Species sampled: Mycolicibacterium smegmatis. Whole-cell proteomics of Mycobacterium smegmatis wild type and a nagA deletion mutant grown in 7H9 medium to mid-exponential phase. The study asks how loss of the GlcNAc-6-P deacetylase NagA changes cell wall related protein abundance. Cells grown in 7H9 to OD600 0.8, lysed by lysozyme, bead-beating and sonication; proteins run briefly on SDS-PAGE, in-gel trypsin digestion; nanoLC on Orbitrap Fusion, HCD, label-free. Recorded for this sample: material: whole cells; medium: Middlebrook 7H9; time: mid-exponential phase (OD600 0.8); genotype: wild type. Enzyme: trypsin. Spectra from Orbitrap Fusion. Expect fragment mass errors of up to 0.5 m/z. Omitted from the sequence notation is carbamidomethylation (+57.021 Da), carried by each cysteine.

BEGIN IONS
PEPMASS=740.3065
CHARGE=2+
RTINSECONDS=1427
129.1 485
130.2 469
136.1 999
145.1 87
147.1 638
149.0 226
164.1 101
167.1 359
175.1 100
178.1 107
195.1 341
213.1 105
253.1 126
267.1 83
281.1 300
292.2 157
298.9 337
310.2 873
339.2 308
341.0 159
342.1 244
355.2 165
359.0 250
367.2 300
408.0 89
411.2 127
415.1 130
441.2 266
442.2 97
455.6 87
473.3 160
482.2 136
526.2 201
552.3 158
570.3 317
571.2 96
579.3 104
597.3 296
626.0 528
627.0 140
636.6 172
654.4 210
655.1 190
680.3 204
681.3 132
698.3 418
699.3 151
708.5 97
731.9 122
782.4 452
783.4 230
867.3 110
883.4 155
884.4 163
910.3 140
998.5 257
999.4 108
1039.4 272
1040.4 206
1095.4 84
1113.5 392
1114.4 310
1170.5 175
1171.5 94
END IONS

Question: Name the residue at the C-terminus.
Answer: K = lysine.

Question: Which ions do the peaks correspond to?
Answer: {"147.1": "y1 +K", "310.2": "y2 +Y", "441.2": "y3 +M", "570.3": "y4 +E", "782.4": "y6 +PD", "883.4": "y7 +T", "998.5": "y8 +D", "1113.5": "y9 +D", "626.0": "y10^2 +H", "654.4": "y11^2 +G", "367.2": "b4", "482.2": "b5 +D", "597.3": "b6 +D", "698.3": "b7 +T", "910.3": "b9 +PD", "1039.4": "b10 +E", "1170.5": "b11 +M", "129.1": "y1-H2O", "292.2": "y2-H2O", "552.3": "y4-H2O", "1095.4": "y9-H2O", "579.3": "b6-H2O", "680.3": "b7-H2O", "145.1": "a2", "339.2": "a4", "136.1": "Imm-Y", "442.2": "y3 iso1", "571.2": "y4 iso1", "699.3": "b7 iso1", "783.4": "y6 iso1", "999.4": "y8 iso1", "1040.4": "b10 iso1", "1114.4": "y9 iso1", "1171.5": "b11 iso1"}

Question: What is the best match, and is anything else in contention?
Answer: ATGHDDTPDEMYK (confidence 0.99)

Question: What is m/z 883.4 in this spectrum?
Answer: m/z 883.4 is y7: the last 7 residues (TPDEMYK), charge 1+.

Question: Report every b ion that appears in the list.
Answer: b4, b5, b6, b7, b9, b10 and b11.

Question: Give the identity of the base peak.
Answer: m/z 136.1 is identified as Imm-Y, representing the immonium ion of tyrosine.